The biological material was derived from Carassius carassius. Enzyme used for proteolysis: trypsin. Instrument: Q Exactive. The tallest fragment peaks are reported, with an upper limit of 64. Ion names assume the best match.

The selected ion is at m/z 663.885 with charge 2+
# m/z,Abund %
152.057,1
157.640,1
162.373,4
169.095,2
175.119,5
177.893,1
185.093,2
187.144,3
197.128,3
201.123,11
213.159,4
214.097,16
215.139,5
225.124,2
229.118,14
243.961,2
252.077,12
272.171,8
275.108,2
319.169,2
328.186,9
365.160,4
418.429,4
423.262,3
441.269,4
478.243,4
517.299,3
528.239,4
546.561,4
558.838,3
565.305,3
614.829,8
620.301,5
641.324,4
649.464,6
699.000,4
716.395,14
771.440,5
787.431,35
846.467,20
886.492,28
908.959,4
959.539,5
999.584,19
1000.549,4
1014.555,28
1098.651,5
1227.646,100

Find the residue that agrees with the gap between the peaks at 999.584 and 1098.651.
The gap equals 99.067 and corresponds to valine (V), which has a residue mass of 99.068.

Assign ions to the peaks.
517.299 y4; 716.395 y6 +AQ; 787.431 y7 +A; 886.492 y8 +V; 999.584 y9 +L; 1098.651 y10 +V; 229.118 b2 +EV; 328.186 b3 +V; 441.269 b4 +L; 423.262 b4-18; 201.123 a2

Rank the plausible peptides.
EVVLVAAQQEIK 99%

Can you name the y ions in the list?
y4, y6, y7, y8, y9 and y10.